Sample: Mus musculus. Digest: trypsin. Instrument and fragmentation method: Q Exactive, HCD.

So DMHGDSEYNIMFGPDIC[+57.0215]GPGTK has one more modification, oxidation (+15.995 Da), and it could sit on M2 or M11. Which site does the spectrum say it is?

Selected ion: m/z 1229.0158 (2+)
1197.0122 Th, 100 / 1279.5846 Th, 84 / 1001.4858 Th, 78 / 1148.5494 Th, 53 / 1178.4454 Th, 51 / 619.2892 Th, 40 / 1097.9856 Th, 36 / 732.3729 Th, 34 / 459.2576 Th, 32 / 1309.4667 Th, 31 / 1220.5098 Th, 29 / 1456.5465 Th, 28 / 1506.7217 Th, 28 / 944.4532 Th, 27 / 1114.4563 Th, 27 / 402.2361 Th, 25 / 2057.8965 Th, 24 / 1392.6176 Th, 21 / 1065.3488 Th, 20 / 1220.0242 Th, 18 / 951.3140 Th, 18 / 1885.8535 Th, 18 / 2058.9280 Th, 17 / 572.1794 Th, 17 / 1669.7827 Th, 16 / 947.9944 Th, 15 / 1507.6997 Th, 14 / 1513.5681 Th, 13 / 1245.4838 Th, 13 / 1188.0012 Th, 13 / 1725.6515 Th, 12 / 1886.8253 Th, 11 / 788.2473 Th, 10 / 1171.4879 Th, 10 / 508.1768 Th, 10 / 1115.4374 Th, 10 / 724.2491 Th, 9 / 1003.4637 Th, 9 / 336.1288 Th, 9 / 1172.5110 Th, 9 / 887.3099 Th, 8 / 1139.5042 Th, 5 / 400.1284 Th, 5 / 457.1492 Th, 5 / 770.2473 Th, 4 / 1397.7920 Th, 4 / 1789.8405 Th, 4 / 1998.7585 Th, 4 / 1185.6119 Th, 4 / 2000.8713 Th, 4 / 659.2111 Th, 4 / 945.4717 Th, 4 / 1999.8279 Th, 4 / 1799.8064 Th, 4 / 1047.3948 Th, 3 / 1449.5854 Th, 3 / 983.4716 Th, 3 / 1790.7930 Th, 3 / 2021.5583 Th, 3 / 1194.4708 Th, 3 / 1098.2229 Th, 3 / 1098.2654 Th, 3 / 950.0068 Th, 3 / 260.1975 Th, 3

The modification is assigned to M2: DM[+15.9949]HGDSEYNIMFGPDIC[+57.0215]GPGTK. The assignment to M2 agrees with y20^2+ at 1097.9856, b10 at 1178.4454 and y12 at 1279.5846, while the assignment to M11 does not.

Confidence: 99%
What each peak is: 402.2361 -> y4, 459.2576 -> y5, 619.2892 -> y6, 732.3729 -> y7, 944.4532 -> y9, 1001.4858 -> y10, 1148.5494 -> y11, 1279.5846 -> y12, 1506.7217 -> y14, 1669.7827 -> y15, 1885.8535 -> y17, 2000.8713 -> y18, 2057.8965 -> y19, 1097.9856 -> y20^2+, 1171.4879 -> y21^2+, 400.1284 -> b3, 457.1492 -> b4, 572.1794 -> b5, 659.2111 -> b6, 788.2473 -> b7, 951.3140 -> b8, 1065.3488 -> b9, 1178.4454 -> b10, 1309.4667 -> b11, 1456.5465 -> b12, 1513.5681 -> b13, 1725.6515 -> b15, 1998.7585 -> b17, 983.4716 -> y10-H2O, 1139.5042 -> y21-CH4SO^2+, 336.1288 -> b3-CH4SO, 508.1768 -> b5-CH4SO, 770.2473 -> b7-H2O, 1245.4838 -> b11-CH4SO, 1449.5854 -> b13-CH4SO, 1197.0122 -> prec-CH4SO^2+, 1220.0242 -> prec-H2O^2+, 1220.5098 -> prec-NH3^2+